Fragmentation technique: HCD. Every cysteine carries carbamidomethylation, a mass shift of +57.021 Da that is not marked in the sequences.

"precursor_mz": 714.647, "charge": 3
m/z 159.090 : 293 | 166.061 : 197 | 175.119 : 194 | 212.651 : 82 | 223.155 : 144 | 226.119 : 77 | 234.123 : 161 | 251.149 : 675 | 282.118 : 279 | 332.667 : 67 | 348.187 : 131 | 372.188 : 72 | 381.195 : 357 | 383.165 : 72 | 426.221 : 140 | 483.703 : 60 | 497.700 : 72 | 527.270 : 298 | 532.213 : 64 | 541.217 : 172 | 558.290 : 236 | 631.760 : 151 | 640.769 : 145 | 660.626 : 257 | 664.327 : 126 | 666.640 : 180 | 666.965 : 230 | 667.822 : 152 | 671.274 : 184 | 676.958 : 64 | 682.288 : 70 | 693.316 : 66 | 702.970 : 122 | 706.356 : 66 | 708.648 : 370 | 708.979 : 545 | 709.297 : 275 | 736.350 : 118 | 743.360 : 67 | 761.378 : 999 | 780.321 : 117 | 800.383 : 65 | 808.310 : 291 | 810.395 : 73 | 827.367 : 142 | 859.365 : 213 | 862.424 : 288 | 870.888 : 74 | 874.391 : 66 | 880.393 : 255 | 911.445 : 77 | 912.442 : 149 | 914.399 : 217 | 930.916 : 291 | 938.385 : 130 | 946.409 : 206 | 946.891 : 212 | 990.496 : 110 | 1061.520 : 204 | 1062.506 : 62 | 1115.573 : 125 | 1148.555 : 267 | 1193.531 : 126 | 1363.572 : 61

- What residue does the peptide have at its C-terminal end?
  R (arginine).

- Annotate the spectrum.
  175.119 -> y1 +R; 426.221 -> y3 +HN; 527.270 -> y4 +T; 664.327 -> y5 +H; 332.667 -> y5(2+); 761.378 -> y6 +P; 381.195 -> y6(2+); 862.424 -> y7 +T; 990.496 -> y8 +Q; 1061.520 -> y9 +A; 1148.555 -> y10 +S; 667.822 -> y11(2+) +W; 736.350 -> y12(2+) +H; 800.383 -> y13(2+) +Q; 880.393 -> y14(2+) +C; 930.916 -> y15(2+) +T; 282.118 -> b3 +SGH; 383.165 -> b4 +T; 808.310 -> b7 +CQH; 497.700 -> b8(2+) +W; 541.217 -> b9(2+) +S; 640.769 -> b11(2+) +AQ; 743.360 -> y6-18; 372.188 -> y6-18(2+); 532.213 -> b9-18(2+); 631.760 -> b11-18(2+); 1363.572 -> b12-18; 682.288 -> b12-18(2+); 780.321 -> a7; 708.648 -> precursor-18(3+); 708.979 -> precursor-17(3+); 159.090 -> W immonium

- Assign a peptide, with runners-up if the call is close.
  1. SGHTCQHWSAQTPHTHNR [high, 90%]